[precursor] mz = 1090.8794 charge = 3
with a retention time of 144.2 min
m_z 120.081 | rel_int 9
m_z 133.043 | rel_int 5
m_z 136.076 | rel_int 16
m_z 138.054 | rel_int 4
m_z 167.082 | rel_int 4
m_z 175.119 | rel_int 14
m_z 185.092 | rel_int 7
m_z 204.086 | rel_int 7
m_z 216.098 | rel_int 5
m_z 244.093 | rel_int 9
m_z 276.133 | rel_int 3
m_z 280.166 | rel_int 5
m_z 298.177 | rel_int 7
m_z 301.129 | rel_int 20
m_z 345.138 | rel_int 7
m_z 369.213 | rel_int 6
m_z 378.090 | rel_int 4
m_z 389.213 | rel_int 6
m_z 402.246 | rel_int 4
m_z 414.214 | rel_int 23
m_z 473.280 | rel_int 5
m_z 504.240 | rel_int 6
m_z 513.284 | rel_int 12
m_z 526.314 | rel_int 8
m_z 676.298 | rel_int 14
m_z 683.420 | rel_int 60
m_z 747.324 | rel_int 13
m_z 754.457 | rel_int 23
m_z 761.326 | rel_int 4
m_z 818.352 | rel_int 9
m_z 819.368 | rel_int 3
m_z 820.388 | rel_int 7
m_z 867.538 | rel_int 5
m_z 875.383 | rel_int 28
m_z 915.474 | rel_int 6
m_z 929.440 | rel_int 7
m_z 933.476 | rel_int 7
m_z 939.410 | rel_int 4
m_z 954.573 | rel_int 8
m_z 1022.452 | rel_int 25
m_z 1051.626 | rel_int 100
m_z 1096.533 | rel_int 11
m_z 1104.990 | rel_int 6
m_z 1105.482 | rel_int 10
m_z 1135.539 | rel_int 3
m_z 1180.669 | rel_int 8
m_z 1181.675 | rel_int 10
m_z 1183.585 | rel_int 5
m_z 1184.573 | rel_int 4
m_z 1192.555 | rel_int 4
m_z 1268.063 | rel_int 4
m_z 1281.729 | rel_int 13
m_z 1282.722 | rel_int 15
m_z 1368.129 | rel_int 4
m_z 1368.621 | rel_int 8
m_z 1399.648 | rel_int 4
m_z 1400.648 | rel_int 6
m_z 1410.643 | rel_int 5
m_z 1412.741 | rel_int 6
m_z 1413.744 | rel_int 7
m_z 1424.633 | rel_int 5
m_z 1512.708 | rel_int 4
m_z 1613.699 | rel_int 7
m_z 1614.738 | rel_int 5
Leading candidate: YHLVYGSLYSSELTNE[Methyl]MTE[Methyl]ASLAPLANIR
Probability: 70%
Identified fragments:
ion	m/z
y(1)+	175.119
y(3)+	402.246
y(4)+	473.280
y(6)+	683.420
y(7)+	754.457
y(8)+	867.538
y(9)+	954.573
b(2)+	301.129
b(3)+	414.214
b(4)+	513.284
b(7)+	820.388
b(8)+	933.476
b(9)+	1096.533
b(10)+	1183.585
b(12)+	1399.648
y(7)-NH3++	369.213
b(8)-H2O+	915.474
Y immonium	136.076
b(12)+ isotope	1400.648

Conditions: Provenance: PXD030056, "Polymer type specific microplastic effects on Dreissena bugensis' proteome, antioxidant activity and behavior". The sample material stems from Dreissena rostriformis bugensis. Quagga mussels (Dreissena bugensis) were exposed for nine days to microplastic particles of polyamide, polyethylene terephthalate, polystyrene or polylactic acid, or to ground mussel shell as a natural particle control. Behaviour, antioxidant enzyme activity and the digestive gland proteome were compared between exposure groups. The sample: material: digestive gland. The protein sample was treated with trypsin for digestion. The mass spectrometer was Q Exactive HF-X.